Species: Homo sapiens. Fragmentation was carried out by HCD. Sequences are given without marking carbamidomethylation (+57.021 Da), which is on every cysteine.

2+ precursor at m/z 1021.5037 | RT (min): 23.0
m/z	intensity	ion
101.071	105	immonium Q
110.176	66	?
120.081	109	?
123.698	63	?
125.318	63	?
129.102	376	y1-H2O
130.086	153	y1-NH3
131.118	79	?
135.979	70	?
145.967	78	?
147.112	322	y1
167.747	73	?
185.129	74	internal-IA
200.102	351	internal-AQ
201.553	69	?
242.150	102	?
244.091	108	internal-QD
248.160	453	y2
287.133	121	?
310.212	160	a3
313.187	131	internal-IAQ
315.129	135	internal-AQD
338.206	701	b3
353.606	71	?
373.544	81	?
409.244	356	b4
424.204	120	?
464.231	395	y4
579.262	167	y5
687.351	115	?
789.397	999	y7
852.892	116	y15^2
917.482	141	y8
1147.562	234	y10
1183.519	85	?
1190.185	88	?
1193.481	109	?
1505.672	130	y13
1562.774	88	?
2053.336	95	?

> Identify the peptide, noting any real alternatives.
(pyro)-QLIAQDNETEKPIDSETK (secure, 99%)

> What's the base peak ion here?
m/z 789.397: y7, the last 7 residues (PIDSETK), charge 1+.

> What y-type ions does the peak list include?
y1, y2, y4, y5, y7, y8, y10, y13 and y15.